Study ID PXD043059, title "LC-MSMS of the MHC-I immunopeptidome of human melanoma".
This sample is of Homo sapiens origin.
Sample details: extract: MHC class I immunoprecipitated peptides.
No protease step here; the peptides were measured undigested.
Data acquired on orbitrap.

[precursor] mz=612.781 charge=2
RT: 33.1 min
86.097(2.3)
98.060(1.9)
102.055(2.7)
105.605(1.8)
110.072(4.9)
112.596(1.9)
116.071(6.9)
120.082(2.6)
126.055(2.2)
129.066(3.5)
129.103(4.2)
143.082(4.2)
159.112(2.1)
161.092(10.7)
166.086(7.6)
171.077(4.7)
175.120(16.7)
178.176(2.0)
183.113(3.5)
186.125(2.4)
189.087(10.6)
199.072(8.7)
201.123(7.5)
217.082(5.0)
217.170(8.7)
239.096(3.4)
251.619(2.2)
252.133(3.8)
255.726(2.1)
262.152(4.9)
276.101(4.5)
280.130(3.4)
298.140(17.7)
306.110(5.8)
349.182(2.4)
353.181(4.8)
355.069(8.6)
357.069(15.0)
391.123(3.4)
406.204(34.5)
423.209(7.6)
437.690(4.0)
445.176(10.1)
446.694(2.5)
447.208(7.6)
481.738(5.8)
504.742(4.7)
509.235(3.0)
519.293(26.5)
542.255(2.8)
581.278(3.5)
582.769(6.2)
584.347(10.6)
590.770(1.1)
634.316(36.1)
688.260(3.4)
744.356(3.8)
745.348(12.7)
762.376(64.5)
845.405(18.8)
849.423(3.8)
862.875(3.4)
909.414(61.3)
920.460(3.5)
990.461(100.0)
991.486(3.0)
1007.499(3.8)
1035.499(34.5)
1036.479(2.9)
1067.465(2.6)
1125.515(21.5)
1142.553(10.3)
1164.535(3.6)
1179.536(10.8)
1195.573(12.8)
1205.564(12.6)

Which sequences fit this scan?
ESVM(+15.99)QDLGSSR
Confidence: 0.99

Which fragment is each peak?
175.120,y1
262.152,y2
349.182,y3
406.204,y4
519.293,y5
634.316,y6
762.376,y7
909.414,y8
504.742,y9^2
217.082,b2
744.356,y7-18
745.348,y7-17
446.694,y8-17^2
990.461,y9-18
199.072,b2-18
298.140,b3-18
445.176,b4-18
688.260,b6-18
102.055,a1
189.087,a2
276.101,int M(+15.99)Q
86.097,immonium L/I

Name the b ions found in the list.
b2.

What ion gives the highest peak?
The ion y9-18 accounts for m/z 990.461: the last 9 residues (VMQDLGSSR), charge 1+ after loss of water.